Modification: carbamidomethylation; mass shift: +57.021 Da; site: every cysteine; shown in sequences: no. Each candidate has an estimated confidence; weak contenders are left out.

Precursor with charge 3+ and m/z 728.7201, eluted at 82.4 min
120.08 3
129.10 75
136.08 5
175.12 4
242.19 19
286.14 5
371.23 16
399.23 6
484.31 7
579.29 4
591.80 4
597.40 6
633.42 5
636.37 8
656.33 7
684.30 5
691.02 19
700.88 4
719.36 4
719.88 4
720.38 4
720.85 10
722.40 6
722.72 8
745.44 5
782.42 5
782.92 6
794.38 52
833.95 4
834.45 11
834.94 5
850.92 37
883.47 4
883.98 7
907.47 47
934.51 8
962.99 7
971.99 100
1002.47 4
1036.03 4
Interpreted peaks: 579.29 (y(5)), 591.80 (y(10)²⁺), 656.33 (y(11)²⁺ +E), 720.85 (y(12)²⁺ +E), 794.38 (y(13)²⁺ +F), 850.92 (y(14)²⁺ +I), 907.47 (y(15)²⁺ +L), 971.99 (y(16)²⁺ +E), 1036.03 (y(17)²⁺ +K), 691.02 (y(17)³⁺), 242.19 (b(2) +LK), 371.23 (b(3) +E), 484.31 (b(4) +L), 597.40 (b(5) +I), 962.99 (y(16)-H2O²⁺), 722.72 (precursor-H2O³⁺), 120.08 (imm(F)), 136.08 (imm(Y))
Best match: LKELIFEETARFQPGYRS - 0.99
PTMs: none
Chemical formula: C100H154N26O29
Monoisotopic mass: 2183.1375 Da
Error: +0.4 ppm
Bonds covered: 9 of 17
Measured neutral mass: 2183.138 Da

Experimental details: Biological source: Homo sapiens. Sample conditions: material: cultured breast cancer cells. Fragmentation type: HCD.